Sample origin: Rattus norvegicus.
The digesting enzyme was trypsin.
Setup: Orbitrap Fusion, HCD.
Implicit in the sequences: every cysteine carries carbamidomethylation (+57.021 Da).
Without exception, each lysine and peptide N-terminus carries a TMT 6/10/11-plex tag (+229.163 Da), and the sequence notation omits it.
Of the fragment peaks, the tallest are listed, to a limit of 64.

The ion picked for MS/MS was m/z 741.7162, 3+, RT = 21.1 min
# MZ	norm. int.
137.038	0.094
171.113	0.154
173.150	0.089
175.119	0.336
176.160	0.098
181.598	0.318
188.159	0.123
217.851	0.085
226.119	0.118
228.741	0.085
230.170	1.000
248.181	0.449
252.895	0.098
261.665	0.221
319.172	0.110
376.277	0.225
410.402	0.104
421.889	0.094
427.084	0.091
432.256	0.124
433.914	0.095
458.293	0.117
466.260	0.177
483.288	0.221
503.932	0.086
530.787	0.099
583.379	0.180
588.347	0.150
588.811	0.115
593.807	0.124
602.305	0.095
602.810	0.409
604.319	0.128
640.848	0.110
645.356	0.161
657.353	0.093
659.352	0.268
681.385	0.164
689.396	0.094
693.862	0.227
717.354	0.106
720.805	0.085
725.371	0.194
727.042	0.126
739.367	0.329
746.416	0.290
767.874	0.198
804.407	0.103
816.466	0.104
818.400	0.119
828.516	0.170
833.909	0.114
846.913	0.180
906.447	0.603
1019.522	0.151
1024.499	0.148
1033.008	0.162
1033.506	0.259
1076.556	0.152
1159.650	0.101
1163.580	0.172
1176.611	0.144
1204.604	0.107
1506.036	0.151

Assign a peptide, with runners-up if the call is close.
#1 GGRPTSSSTSGLCGTGVLGSR: 0.99

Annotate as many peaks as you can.
175.119 y1, 230.170 tag ion, 319.172 y3, 432.256 y4, 483.288 b3-NH3, 530.787 b9++, 588.347 y6, 593.807 b11-H2O++, 602.810 b11++, 659.352 b12++, 681.385 b5-NH3, 689.396 y7, 739.367 b13++, 746.416 y8, 767.874 b14++, 818.400 b15++, 846.913 b16++, 906.447 y9, 1019.522 y10, 1076.556 y11, 1163.580 y12, 1176.611 a11, 1204.604 b11